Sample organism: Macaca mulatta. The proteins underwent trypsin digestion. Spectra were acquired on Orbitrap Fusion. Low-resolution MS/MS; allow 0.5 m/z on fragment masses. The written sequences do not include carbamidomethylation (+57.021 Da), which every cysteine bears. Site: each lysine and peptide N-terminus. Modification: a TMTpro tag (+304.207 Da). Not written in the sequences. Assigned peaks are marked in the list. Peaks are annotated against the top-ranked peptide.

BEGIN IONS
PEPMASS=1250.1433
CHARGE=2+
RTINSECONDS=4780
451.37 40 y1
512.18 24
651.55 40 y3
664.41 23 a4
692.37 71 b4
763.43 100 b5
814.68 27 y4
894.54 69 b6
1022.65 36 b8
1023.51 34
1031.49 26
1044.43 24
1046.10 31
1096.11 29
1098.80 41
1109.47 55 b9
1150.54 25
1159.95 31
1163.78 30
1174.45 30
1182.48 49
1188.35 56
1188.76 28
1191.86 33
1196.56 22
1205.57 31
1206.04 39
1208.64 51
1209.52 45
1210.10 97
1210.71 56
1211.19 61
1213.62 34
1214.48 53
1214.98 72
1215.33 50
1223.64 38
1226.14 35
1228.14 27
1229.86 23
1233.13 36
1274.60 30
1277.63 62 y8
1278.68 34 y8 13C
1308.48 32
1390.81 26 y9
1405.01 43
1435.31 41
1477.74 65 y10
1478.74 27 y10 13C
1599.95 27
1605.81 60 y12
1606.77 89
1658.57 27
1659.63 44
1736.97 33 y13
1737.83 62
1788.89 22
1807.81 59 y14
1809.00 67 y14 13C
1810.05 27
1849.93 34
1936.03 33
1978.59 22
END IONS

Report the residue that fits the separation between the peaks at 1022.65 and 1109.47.
They sit 86.82 apart, and that matches serine (S) (residue mass 87.03).

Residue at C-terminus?
K, lysine.

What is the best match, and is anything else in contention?
NSSVAMGASLSCSEYSLK (99%)

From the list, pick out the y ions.
y1, y3, y4, y8, y9, y10, y12, y13 and y14.